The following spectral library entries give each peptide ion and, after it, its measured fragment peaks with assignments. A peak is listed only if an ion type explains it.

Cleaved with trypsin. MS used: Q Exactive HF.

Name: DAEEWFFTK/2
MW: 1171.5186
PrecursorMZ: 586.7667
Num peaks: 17
102.055 174 E immonium
120.081 590 F immonium
129.102 435 y1-H2O
130.086 142 y1-NH3
147.113 344 y1
159.076 999 a2
159.091 324 W immonium
187.071 462 b2
248.160 294 y2
316.116 114 b3
395.227 337 y3
427.161 82 int. EEW-H2O
445.168 99 int. EEW
463.199 82 int. EWF
542.297 334 y4
728.367 198 y5
839.406 141 y6-H2O
Conf.: firm, 99%

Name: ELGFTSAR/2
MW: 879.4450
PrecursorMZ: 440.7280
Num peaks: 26
102.055 96 a1
112.087 38 R-NH3 immonium
120.080 876 F immonium
131.081 57 int. SA-CO
141.065 63 int. SA-H2O
158.092 99 y1-NH3
159.076 42 int. SA
175.118 364 y1
177.102 284 int. GF-CO
205.097 56 int. GF
215.138 680 a2
225.122 236 b2-H2O
229.129 84 y2-NH3
243.133 49 b2
246.155 72 y2
288.134 34 int. GFT-H2O
306.145 36 int. GFT
310.660 113 y6-H2O²⁺
316.160 54 y3-NH3
333.187 301 y3
416.226 36 y4-H2O
417.209 48 y4-NH3
434.234 839 y4
581.301 146 y5
620.313 71 y6-H2O
638.323 999 y6
Conf.: firm, 99%

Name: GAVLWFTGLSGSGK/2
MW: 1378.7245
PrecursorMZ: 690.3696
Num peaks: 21
120.080 362 F immonium
129.102 297 y1-H2O
147.112 63 y1
159.091 433 W immonium
184.071 228 int. GSG-H2O
200.140 57 a3
202.082 278 int. GSG
204.134 102 y2
228.133 999 b3
291.165 90 y3
313.221 105 a4
341.217 163 b4
348.186 169 y4
435.218 324 y5
527.296 77 b5
548.302 95 y6
605.324 341 y7
706.372 497 y8
853.439 831 y9
1039.517 515 y10
1152.592 114 y11
Conf.: firm, 99%

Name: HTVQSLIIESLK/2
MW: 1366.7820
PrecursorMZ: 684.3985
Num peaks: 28
101.071 68 Q immonium
102.055 61 E immonium
110.071 999 H immonium
129.102 332 y1-H2O
130.086 141 y1-NH3
147.112 278 y1
211.118 96 a2
221.104 56 b2-H2O
239.116 445 b2
260.195 84 y2
338.178 54 b3
347.227 198 y3
459.246 145 y4-NH3
466.237 56 b4
476.270 138 y4
589.354 147 y5
648.341 89 b6-H2O
666.351 180 b6
675.393 515 parent-H2O²⁺
702.429 73 y6
761.419 80 b7-H2O
779.431 170 b7
902.553 139 y8
1013.578 59 y9-NH3
1030.594 119 y9
1090.581 56 b10-H2O
1129.673 232 y10
1230.722 160 y11
Conf.: firm, 99%

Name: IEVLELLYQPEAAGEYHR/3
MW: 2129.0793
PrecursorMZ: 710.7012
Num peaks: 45
101.071 100 Q immonium
102.055 36 E immonium
110.071 74 H immonium
136.075 468 Y immonium
175.118 176 y1
185.164 78 int. VL-CO
199.106 63 int. PE-CO
199.180 39 int. LL-CO
201.123 35 int. EV-CO
213.158 97 int. VL
215.138 395 a2
225.122 37 b2-H2O
227.102 101 int. PE
227.175 105 int. LL
229.118 48 int. EV
243.133 817 b2
249.158 49 int. LY-CO
277.153 63 int. LY
292.129 145 int. YQ
298.138 53 int. PEA
324.189 38 b3-H2O
338.203 29 int. LEL-H2O
342.201 297 b3
356.217 257 int. LEL
427.286 45 a4
455.285 115 b4
469.302 42 int. LELL
471.242 77 int. EVLE
475.238 110 y3
515.238 186 y9²⁺
519.281 35 int. ELLY
570.263 77 y10-H2O²⁺
570.758 90 y10-NH3²⁺
584.324 114 b5
643.281 48 y5-H2O
661.304 177 y5
697.406 108 b6
732.334 124 y6
803.373 230 y7
932.415 80 y8
1011.464 34 y9-H2O
1029.471 999 y9
1140.494 62 y10-NH3
1157.515 108 y10
1320.585 162 y11
Conf.: firm, 99%

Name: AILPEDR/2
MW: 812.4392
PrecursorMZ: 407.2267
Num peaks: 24
102.055 28 E immonium
112.087 42 R-NH3 immonium
157.133 860 a2
158.092 67 y1-NH3
175.118 447 y1
183.148 47 int. LP-CO
185.128 477 b2
199.106 40 int. PE-CO
199.179 57 int. IL-CO
211.143 20 int. LP
227.102 31 int. PE
227.175 25 int. IL
258.623 302 y4²⁺
273.119 36 y2-NH3
290.145 240 y2
315.165 37 y5²⁺
342.129 28 int. PED
419.187 94 y3
498.227 29 y4-H2O
499.212 81 y4-NH3
516.240 999 y4
611.311 20 y5-H2O
612.299 26 y5-NH3
629.324 455 y5
Conf.: firm, 98%